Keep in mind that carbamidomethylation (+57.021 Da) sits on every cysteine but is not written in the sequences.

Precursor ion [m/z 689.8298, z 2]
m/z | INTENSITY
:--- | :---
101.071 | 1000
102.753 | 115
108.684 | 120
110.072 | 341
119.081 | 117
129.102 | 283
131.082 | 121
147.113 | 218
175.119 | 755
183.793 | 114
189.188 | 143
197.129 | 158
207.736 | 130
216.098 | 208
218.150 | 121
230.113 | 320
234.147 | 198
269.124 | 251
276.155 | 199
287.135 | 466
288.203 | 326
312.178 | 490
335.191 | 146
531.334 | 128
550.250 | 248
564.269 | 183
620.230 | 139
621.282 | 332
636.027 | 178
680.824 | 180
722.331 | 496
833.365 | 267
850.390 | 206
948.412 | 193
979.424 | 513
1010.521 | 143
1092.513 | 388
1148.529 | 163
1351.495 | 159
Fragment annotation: imm(Q) (101.071), y1-H2O (129.102), a2 (131.082), y1 (147.113), y2 (234.147), b3-H2O (269.124), b3 (287.135), y3 (335.191), y5 (564.269), y6 (621.282), precursor-H2O^2+ (680.824), y7 (722.331), y8-NH3 (833.365), y8 (850.390), y9 (979.424), y10 (1092.513)
Match: ASQLEQTGNDTSK
Conf.: high, 99%
Modifications: none | Molecular formula: C54H91N17O25 | Monoisotopic mass: 1377.6372 Da | Mass error: +5.7 ppm | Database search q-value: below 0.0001 | From protein: Nesprin-1 (Syne1, Q6ZWR6) | Residues: 5164-5176 | Residues the ladder does not order: A1-Q3, N9-D10

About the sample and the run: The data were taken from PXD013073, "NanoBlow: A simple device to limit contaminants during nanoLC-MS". The origin of the sample is Mus musculus. Cleavage enzyme: trypsin. Note that the data were acquired on Q Exactive with HCD fragmentation.